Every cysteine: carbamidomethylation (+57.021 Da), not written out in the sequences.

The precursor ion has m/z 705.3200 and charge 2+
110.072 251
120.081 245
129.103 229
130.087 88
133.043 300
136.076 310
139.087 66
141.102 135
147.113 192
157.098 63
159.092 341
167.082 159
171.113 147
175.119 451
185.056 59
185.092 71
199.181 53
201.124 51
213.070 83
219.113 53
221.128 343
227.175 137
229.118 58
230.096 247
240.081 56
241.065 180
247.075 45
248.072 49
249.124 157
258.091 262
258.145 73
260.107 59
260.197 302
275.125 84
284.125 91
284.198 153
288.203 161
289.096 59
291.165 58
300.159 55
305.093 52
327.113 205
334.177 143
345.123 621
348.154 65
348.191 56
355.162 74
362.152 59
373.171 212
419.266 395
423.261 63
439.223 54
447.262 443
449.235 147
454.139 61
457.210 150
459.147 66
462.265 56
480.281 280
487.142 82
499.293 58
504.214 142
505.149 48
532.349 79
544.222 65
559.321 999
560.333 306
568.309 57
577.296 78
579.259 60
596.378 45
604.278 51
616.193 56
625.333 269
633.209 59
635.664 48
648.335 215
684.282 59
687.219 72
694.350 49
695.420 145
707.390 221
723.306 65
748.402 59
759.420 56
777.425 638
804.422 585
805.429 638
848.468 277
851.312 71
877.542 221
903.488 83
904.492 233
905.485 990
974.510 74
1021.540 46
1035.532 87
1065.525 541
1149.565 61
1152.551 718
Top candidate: CPSCGAAFPSSLR
Estimated confidence: almost certain
Alternatives: none in contention
PTMs: only the fixed ones; Elemental formula: C58H92N18O19S2; Calculated mass: 1408.6228 Da; Precursor error: +1.9 ppm; Cleavages seen: 9 of 12; Protein match: Zinc finger protein 574 (ZNF574, Q6ZN55); Location: 638-650; Organism: Homo sapiens; Stretches of unproven order: C1-P2, A7-F8
Assignments: 559.321: y5, 905.485: y9, 1152.551: y11, 777.425: y7, 345.123: b3, 1065.525: y10, 175.119: y1, 133.043: a1, 848.468: y8, 258.091: b2, 230.096: a2, 120.081: F immonium, 327.113: b3-H2O, 288.203: y2, 487.142: b4-H2O, 851.312: b8, 544.222: internal-PSCGAA, 289.096: internal-CGA, 633.209: b6, 240.081: b2-H2O, 759.420: y7-H2O, 462.265: y4, 305.093: internal-SCG, 505.149: b4

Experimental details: Origin (species): Homo sapiens. Sample details: strain: HEK293T; material: cells; method: Q Exactive, data-dependent MS/MS. The digest was prepared with trypsin. MS/MS fragmentation: HCD.